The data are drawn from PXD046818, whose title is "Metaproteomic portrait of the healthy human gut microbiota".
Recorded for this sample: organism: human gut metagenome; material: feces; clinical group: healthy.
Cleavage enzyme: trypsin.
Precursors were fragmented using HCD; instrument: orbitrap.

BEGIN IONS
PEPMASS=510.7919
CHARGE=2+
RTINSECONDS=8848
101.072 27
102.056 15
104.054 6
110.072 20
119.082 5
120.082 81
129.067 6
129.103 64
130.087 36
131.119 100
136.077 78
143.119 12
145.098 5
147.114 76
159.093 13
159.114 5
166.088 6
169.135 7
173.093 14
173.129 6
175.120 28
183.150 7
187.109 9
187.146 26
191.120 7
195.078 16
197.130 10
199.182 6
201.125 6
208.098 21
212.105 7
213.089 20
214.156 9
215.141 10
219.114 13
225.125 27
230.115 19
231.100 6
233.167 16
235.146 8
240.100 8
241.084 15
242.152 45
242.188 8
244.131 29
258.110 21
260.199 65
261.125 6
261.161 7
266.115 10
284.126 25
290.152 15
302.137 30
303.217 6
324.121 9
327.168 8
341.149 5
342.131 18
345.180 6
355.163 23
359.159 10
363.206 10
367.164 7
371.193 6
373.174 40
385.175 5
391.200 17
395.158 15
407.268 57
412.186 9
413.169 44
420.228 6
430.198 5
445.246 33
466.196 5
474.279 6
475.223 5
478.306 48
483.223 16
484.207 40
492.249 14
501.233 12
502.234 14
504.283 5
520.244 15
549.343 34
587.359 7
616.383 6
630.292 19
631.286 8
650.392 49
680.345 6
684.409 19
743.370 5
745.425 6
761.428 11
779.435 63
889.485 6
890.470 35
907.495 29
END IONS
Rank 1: IQETAAFLK [almost certain]
Modifications: none
Theoretical neutral mass: 1019.5651 Da
Intensity explained: 51%
Bonds covered: 8 of 8
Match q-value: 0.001
Explained peaks:
ion	m/z
y1+	147.114
y2+	260.199
y3+	407.268
y4+	478.306
y5+	549.343
y6+	650.392
y7+	779.435
y8+	907.495
b2+	242.152
b3+	371.193
y1-H2O+	129.103
y1-NH3+	130.087
y2-H2O+	242.188
y7-H2O+	761.428
y8-H2O+	889.485
y8-NH3+	890.470
y8-H2O++	445.246
b2-NH3+	225.125
b7-H2O+	743.370
a2+	214.156
int(TAA)	244.131
int(ETA-H2O)	284.126
int(AAF)	290.152
int(ETA)	302.137
int(QET-H2O)	341.149
int(QET)	359.159
int(ETAA)	373.174
int(TAAF)	391.200
int(QETA)	430.198
Imm-Q	101.072
Imm-E	102.056
Imm-F	120.082